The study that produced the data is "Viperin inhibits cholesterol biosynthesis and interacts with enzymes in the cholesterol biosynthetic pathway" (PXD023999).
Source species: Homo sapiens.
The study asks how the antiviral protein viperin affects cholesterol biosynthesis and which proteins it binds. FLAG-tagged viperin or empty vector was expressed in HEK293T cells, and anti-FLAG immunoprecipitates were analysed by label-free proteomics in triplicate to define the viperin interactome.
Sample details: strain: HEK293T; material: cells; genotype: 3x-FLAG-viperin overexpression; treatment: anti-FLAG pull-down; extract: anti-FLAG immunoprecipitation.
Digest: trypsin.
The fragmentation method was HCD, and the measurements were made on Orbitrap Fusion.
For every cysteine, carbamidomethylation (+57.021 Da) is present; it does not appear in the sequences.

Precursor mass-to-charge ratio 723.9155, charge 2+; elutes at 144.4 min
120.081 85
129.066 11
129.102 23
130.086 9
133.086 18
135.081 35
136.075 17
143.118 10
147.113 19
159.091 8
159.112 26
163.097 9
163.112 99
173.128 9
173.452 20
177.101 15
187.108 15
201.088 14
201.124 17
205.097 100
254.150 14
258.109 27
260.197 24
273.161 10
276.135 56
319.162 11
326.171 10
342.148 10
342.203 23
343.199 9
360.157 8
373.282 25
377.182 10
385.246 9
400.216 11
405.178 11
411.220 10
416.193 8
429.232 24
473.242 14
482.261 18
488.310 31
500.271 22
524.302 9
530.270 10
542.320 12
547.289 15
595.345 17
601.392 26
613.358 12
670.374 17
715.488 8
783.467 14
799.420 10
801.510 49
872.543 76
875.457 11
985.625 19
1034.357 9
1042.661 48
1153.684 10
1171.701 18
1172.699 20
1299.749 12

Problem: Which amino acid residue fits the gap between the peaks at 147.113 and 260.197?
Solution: The spacing comes out at 113.084. That corresponds to leucine or isoleucine (L/I), residue mass 113.084.

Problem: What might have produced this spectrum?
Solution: FGAEGLASLLDILK, very strong

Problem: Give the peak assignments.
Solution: immonium F = 120.081, int(GA) = 129.066, y1-H2O = 129.102, y1-NH3 = 130.086, y1 = 147.113, int(SL-CO) = 173.128, a2 = 177.101, int(AE) = 201.088, int(SL) = 201.124, b2 = 205.097, int(GAE) = 258.109, y2 = 260.197, b3 = 276.135, int(LLD) = 342.203, y3 = 373.282, a4 = 377.182, int(LASL) = 385.246, b4 = 405.178, int(SLLD) = 429.232, y4 = 488.310, y5 = 601.392, y12-NH3++ = 613.358, y7 = 801.510, y8 = 872.543, y9 = 985.625, y10 = 1042.661, y11-H2O = 1153.684, y11 = 1171.701, y11 isotope = 1172.699, y13 = 1299.749

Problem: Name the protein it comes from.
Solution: Protein diaphanous homolog 1 (DIAPH1, O60610), residues 183 to 196.

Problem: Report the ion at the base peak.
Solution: Assignment for m/z 205.097: b2, i.e. the first 2 residues (FG), charge 1+.

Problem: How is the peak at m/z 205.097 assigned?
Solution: m/z 205.097 is identified as b2, representing the first 2 residues (FG), charge 1+.

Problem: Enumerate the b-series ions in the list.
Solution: b2, b3 and b4.